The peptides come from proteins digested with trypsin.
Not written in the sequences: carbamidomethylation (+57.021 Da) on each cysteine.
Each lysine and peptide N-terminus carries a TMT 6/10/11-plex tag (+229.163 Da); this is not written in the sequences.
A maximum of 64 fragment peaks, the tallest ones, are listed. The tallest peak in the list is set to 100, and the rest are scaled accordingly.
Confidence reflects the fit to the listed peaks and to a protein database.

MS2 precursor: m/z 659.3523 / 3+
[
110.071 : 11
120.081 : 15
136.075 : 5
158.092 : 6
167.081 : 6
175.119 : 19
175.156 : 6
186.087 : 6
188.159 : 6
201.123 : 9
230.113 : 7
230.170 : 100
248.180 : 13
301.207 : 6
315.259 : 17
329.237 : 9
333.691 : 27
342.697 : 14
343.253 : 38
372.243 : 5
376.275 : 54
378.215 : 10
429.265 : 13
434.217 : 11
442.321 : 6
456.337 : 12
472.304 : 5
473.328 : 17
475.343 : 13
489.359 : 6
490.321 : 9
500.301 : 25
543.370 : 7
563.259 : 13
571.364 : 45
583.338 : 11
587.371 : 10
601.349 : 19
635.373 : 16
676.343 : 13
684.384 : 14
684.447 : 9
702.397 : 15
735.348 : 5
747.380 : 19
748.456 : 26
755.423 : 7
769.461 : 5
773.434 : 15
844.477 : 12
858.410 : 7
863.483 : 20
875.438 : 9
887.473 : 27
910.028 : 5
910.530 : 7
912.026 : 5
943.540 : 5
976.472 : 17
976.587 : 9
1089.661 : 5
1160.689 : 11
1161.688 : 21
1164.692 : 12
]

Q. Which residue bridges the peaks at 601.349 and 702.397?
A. Peak-to-peak difference 101.048; matches threonine (T), residue mass 101.048.

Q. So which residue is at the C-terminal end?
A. It is arginine (R).

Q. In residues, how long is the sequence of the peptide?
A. The peptide is 17 residues long.

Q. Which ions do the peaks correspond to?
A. y1 175.119 | y3 434.217 | y4 563.259 | y5 676.343 | y6 747.380 | y7 875.438 | b1 301.207 | b2 372.243 | b3 429.265 | b4 500.301 | b5 601.349 | b6 702.397 | b7 773.434 | b8 887.473 | y1-NH3 158.092 | y7-NH3 858.410 | b5-H2O 583.338 | b6-H2O 684.384 | b7-H2O 755.423 | a4 472.304 | internal GAT 230.113 | tag ion 230.170

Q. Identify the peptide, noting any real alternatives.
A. {"AAGATTANITQAIEQMR": "high"}

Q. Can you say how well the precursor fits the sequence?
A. Compared with the calculated m/z (659.3526), the error amounts to -0.5 ppm.